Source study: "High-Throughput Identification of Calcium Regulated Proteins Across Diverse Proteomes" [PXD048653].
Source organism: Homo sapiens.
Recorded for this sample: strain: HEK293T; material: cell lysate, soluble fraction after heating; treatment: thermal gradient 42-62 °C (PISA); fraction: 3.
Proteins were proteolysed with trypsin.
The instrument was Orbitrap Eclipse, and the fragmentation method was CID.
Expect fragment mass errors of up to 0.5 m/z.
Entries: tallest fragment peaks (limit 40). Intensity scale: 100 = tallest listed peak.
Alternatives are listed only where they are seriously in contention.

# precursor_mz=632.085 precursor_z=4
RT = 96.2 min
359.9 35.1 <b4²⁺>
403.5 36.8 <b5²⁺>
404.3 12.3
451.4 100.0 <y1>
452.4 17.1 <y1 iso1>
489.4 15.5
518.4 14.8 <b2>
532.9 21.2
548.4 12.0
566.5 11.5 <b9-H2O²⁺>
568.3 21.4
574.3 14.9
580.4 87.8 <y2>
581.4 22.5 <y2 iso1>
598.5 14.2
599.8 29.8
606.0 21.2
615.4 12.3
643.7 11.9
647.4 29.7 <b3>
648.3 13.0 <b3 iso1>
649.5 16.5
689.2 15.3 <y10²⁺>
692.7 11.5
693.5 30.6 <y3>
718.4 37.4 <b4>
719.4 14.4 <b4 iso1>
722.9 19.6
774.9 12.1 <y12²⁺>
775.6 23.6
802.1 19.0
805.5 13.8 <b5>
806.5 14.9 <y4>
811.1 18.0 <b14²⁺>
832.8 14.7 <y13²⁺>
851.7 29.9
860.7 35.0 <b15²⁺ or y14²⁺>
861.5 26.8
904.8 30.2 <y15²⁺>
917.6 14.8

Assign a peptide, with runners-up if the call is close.
[TMTpro]-VNEASGDGDGEDAVVILEK[TMTpro]
Assignment confidence: almost certain, 99%

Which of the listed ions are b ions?
b2, b3, b4, b5 and b14.

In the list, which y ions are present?
y1, y2, y3, y4, y10, y12, y13 and y15.

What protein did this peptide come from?
m7GpppX diphosphatase (DCPS, Q96C86), residues 68 to 86.